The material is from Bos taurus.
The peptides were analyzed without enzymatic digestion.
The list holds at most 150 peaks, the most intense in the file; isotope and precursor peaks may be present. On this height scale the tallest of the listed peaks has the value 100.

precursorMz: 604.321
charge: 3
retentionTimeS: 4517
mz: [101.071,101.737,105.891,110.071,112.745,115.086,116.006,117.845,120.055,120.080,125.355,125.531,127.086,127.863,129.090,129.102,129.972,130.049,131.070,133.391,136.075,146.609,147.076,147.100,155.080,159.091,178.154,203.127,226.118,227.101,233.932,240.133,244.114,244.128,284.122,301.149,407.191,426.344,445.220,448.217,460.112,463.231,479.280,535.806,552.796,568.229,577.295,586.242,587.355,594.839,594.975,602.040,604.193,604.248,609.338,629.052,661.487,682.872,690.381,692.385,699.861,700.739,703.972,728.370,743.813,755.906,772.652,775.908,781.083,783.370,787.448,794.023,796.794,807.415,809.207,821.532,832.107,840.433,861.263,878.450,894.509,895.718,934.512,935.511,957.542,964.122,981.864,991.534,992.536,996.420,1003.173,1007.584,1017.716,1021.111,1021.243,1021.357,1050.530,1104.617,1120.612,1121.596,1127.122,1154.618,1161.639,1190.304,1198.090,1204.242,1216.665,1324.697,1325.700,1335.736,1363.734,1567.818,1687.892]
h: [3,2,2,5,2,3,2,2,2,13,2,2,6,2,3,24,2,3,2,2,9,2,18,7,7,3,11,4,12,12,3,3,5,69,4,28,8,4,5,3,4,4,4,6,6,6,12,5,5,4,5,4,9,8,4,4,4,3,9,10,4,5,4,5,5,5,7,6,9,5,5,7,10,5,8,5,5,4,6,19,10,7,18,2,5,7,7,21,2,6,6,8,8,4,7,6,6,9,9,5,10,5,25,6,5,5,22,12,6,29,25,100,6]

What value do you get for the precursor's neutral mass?
The m/z less the proton mass (1.00728), all multiplied by 3, is 1809.941 Da.

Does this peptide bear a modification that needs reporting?
The answer is no.

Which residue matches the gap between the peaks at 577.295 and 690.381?
Observed difference: 113.086. Matching residue: leucine or isoleucine (L/I). Residue mass: 113.084.

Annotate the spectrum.
y1 147.076, y3 301.149, y4 448.217, y9 1050.530, b2 244.128, b3 407.191, b5 577.295, b6 690.381, b11 1216.665, b12 1363.734, b13++ 755.906, b14 1567.818, y1-NH3 130.049, y3-NH3 284.122, b2-H2O 226.118, b2-NH3 227.101, a12 1335.736, GP-CO internal 127.086, GP internal 155.080, immonium Q 101.071, immonium F 120.080, immonium Y 136.075

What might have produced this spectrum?
- DKYGILADARLFFGPQ 99%

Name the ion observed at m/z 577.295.
Ion b5 is the peak at m/z 577.295: the first 5 residues (DKYGI), charge 1+.